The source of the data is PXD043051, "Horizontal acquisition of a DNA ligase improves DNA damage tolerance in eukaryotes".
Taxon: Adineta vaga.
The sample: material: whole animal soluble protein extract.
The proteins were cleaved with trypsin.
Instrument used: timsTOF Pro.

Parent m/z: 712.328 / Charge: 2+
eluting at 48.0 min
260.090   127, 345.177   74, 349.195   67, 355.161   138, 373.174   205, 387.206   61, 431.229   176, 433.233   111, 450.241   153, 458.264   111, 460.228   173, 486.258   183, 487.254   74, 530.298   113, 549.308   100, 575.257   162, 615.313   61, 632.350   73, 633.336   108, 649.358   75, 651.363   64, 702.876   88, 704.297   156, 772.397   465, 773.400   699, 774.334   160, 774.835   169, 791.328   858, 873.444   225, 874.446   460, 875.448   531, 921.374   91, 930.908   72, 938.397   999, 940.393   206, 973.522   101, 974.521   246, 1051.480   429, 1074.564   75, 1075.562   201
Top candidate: DGSLLFSEDGNNR
Assignment confidence: very high, 99%
Modifications: none
Elemental formula: C58H90N18O24
Bonds covered: 7 of 12
Precursor neutral mass: 1422.641 Da
Residues whose order the peaks leave open: D1-S3, G10-R13
Peak assignments:
mz,ion
260.090,b3+
345.177,a4+
355.161,b4-H2O+
373.174,b4+
458.264,a5+
460.228,y4+
486.258,b5+
575.257,y5+
615.313,b6-H2O+
633.336,b6+
704.297,y6+
791.328,y7+
921.374,y8-NH3+
938.397,y8+
1051.480,y9+